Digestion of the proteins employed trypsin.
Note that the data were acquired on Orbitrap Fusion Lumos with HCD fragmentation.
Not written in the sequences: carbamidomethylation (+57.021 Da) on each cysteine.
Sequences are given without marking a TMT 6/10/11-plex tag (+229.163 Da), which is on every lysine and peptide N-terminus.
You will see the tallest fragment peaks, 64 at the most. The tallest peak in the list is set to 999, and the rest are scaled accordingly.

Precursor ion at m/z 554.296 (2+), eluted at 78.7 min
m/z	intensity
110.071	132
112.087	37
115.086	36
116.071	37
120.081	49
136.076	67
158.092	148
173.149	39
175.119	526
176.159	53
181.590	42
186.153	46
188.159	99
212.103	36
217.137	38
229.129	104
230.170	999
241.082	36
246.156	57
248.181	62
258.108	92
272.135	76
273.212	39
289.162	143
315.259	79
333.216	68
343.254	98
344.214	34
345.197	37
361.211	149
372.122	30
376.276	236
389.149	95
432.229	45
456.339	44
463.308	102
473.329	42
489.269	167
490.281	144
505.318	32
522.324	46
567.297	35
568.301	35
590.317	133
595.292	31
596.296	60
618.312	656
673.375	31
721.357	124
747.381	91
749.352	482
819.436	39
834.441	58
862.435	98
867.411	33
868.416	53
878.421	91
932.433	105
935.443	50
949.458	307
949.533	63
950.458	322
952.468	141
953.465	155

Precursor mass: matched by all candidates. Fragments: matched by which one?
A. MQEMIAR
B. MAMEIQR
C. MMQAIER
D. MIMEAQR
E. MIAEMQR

Choice A (MQEMIAR). The b and y ions that match come to 9 for A, 3 for B, 3 for C, 3 for D and 3 for E.

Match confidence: secure
Ions assigned:
  112.087 imm. R-NH3
  158.092 y1-NH3
  175.119 y1
  229.129 y2-NH3
  230.170 whole tag
  246.156 y2
  333.216 a1
  361.211 b1
  389.149 int(QEM)
  489.269 b2
  490.281 y4
  590.317 a3
  618.312 b3
  721.357 a4
  747.381 y6
  749.352 b4
  834.441 a5
  862.435 b5